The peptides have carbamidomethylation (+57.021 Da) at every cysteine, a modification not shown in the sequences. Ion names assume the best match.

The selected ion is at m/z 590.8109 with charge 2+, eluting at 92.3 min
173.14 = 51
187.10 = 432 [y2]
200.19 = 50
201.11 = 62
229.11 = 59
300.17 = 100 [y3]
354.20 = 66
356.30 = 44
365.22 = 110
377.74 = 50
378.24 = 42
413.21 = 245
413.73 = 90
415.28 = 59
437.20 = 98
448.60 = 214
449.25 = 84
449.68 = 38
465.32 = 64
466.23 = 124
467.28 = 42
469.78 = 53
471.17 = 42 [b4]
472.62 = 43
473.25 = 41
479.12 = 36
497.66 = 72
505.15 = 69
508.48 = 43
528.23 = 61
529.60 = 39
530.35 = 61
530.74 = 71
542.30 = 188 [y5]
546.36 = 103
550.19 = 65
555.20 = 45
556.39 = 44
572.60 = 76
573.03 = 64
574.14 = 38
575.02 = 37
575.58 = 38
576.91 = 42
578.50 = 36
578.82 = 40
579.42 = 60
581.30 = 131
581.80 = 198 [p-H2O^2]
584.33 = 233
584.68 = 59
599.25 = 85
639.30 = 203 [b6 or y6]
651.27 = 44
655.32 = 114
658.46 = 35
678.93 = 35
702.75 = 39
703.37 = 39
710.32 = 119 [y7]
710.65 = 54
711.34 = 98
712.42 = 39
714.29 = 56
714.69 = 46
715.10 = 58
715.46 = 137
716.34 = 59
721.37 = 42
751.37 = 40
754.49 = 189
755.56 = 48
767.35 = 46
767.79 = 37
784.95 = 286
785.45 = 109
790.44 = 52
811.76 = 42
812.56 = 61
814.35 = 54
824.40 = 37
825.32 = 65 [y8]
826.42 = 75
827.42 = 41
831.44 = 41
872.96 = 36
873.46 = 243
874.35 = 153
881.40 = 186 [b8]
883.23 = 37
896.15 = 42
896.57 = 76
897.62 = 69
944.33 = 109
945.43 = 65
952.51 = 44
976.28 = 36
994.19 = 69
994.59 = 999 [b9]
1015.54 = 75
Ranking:
1. QNIDAPIELPA (prob. 98%)
Modifications: none | Chemical formula: C52H85N13O18 | Precursor mass error: -5.3 ppm | Backbone bonds with an ion: 5 of 10 | Protein match: ER lumen protein-retaining receptor (AB1Y20_012148, A0AB34INJ6) | Position in protein: 210-220 | Taxon: Prymnesium parvum | Observed mass: 1179.607 Da | Stretches of unproven order: Q1-I3, A5-P6, I7-E8, P10-A11

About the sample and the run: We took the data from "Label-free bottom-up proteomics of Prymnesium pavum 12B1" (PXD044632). Species: Prymnesium parvum. The sample: strain: 12B1; material: lyophilized cell pellet; extract: tryptic peptides (urea/SDS lysate). The protease here was trypsin. These are CID spectra acquired on Orbitrap Fusion. MS2 resolution: low (0.5 m/z tolerance).